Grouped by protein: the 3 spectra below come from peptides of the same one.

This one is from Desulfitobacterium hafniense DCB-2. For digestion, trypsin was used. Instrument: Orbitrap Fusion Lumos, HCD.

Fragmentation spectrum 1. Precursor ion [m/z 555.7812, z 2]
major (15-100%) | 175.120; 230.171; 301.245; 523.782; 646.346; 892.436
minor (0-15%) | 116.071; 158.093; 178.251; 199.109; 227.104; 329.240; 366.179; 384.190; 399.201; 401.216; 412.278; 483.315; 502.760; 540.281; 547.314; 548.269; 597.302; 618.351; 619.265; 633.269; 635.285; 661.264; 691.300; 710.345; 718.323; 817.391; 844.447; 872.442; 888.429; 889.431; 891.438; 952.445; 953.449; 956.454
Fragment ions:
175.120,y1
401.216,y3
635.285,y5
329.240,b1
547.314,b3
710.345,b4
158.093,y1-NH3
384.190,y3-NH3
718.323,y6-CH4SO
412.278,b2-CH4SO
483.315,b3-CH4SO
646.346,b4-CH4SO
872.442,b6-CH4SO
301.245,a1
523.782,precursor-CH4SO^2+
230.171,cleaved tag
Assignment: [TMT6plex]-VM[Oxidation]AM[Dioxidation]PER (90%)

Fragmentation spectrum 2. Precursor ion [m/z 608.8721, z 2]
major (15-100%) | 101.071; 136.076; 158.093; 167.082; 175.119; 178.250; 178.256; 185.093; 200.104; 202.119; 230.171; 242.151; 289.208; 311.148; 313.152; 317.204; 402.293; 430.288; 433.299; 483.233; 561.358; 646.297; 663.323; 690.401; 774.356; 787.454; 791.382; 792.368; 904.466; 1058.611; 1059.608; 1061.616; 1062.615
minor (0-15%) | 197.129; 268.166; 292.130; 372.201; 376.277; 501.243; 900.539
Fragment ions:
376.277,y1
433.299,y2
561.358,y4
690.401,y5
787.454,y6
900.539,y7
317.204,b1
430.288,b2
289.208,a1
402.293,a2
230.171,cleaved tag
Assignment: [TMT6plex]-SLPEGAGK[TMT6plex] (99%)

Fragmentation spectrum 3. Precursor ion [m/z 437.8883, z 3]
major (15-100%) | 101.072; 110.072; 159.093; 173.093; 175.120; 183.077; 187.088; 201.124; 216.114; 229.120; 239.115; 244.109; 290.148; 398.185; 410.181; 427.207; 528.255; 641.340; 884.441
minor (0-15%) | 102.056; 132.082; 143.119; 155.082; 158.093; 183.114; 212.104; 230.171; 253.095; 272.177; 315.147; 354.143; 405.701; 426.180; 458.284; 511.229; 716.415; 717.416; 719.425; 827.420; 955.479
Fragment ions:
175.120,y1
290.148,y2
427.207,y3
528.255,y4
641.340,y5
827.420,y6
884.441,y7
955.479,y8
158.093,y1-NH3
410.181,y3-NH3
511.229,y4-NH3
405.701,y6-NH3^2+
101.072,a2
201.124,internal-VE-CO
216.114,internal-GW-CO
229.120,internal-VE
239.115,internal-TH
244.109,internal-GW
253.095,internal-HD
315.147,internal-AGW
354.143,internal-THD
102.056,E immonium
110.072,H immonium
159.093,W immonium
Assignment: GAVEAGWITHDR (99%)

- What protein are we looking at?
  Electron transfer flavoprotein alpha/beta-subunit (Dhaf_2775, B8FX80).

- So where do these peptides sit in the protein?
  SLPEGAGK (54-61), VMAMPER (257-263), GAVEAGWITHDR (338-349).

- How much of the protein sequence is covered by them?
  27 out of 428 residues (6%).